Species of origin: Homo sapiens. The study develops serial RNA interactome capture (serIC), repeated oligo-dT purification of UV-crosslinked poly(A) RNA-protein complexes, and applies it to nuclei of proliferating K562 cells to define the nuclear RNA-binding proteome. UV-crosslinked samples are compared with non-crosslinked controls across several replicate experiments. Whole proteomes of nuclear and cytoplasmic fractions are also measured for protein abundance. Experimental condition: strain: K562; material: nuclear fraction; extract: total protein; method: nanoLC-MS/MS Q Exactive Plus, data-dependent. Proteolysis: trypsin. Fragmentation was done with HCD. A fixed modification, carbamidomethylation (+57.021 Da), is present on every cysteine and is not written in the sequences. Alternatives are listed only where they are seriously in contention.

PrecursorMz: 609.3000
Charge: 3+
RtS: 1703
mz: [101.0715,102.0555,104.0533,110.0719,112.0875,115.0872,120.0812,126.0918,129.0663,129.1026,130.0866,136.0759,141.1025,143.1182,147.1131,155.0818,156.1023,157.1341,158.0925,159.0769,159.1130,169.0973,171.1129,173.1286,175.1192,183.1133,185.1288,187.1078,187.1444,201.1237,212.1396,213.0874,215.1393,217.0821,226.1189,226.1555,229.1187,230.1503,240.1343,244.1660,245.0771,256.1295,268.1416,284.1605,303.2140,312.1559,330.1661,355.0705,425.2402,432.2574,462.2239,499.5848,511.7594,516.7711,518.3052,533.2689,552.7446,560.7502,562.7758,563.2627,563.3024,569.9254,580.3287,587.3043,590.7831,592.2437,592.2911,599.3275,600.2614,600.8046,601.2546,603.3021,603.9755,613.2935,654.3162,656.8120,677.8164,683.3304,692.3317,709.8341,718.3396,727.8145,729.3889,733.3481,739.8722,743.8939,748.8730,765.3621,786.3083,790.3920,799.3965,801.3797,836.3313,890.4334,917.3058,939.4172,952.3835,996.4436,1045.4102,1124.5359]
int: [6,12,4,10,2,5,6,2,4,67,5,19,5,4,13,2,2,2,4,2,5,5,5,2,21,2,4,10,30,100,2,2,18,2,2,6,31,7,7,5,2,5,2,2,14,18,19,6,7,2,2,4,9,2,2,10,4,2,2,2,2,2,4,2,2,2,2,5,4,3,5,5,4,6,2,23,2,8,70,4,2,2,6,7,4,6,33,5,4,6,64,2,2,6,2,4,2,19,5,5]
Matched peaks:
  102.06 E immonium
  104.05 M immonium
  112.09 R-NH3 immonium
  157.13 internal-IA-CO
  158.09 y1-NH3
  159.08 internal-AS
  175.12 y1
  185.13 internal-IA
  187.14 internal-IT-CO
  201.12 a2
  212.14 internal-TK-H2O
  215.14 internal-IT
  229.12 b2
  230.15 internal-TK
  303.21 y2
  312.16 b3-H2O
  330.17 b3
  425.24 b4-H2O
  432.26 y3
  499.58 y14^3
  533.27 y15^3
  562.78 y10^2
  563.30 y4
  603.30 p-H2O^3
  613.29 y11^2
  656.81 y12^2
  683.33 y13-H2O^2
  692.33 y13^2
  739.87 y14-H2O^2
  748.87 y14^2
  765.36 y6
  790.39 y15-H2O^2
  799.40 y15^2
  939.42 y8
  996.44 y9
  1124.54 y10
Candidates:
1. DITIASTKGSSSDMEKR | 90%
Elemental formula: C73H128N22O30S | Theoretical neutral mass: 1824.8887 Da | Mass error: -5.8 ppm | Explained intensity: 63% | Cleavages seen: 13 of 16 | Protein: Centrosomal protein of 63 kDa (CEP63, Q96MT8) | Position in protein: 428-444 | Observed mass: 1824.878 Da | Residues whose order the peaks leave open: D1-I2, S12-D13